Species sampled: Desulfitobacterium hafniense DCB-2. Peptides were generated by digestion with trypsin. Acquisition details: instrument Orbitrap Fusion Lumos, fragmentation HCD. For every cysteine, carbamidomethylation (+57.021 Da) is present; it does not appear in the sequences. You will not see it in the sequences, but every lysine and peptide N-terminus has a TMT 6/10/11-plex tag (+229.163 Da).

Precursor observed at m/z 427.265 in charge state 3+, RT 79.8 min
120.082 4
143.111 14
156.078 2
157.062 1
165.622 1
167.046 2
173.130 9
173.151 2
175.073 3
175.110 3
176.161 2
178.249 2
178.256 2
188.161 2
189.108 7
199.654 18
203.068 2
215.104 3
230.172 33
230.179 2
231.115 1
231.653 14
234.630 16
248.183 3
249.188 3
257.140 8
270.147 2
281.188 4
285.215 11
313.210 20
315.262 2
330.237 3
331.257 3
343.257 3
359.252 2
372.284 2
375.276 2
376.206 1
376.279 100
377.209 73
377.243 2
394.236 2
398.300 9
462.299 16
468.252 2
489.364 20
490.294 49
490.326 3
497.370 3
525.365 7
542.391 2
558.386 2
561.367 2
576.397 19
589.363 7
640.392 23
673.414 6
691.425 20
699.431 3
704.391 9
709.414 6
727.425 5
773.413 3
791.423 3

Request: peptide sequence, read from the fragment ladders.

The precursor has m/z 427.265 and charge 3+, which gives a neutral mass of 1278.773 Da.

Reading the y ions from the C-terminus, with water plus a proton (19.018) as the start:
y1 376.279: +357.261 = K(+229.16)
y2 489.364: +113.085 = L/I
y3 576.397: +87.033 = S
y4 691.425: +115.028 = D
What is left from the last y ion to MH+: 588.36 = residues left unassigned

b ladder from the N-terminus, baseline proton = 1.007:
b1 377.209: +376.202 = M(+15.99) with the terminal +229.16
b2 490.294: +113.085 = L/I
b3 589.363: +99.069 = V
b4 704.391: +115.028 = D
b5 791.423: +87.032 = S
Delta mass, final b ion to full peptide (MH+ minus water): 470.35 = a gap that could be K(+229.16) + L/I

The spectrum is assigned to M[Oxidation]IVDSLK, calculated mass 1278.762 Da. Caveat: nothing in these steps tells L from I.

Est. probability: 0.99
Matched peaks: {"175.073": "DS-CO internal", "203.068": "DS internal", "215.104": "VD internal", "230.172": "whole tag", "359.252": "y1-NH3", "376.279": "y1", "377.209": "b1", "462.299": "a2", "489.364": "y2", "490.294": "b2", "525.365": "b3-CH4SO", "558.386": "y3-H2O", "561.367": "a3", "576.397": "y3", "589.363": "b3", "640.392": "precursor++", "673.414": "y4-H2O", "691.425": "y4", "704.391": "b4", "727.425": "b5-CH4SO", "773.413": "b5-H2O", "791.423": "b5"}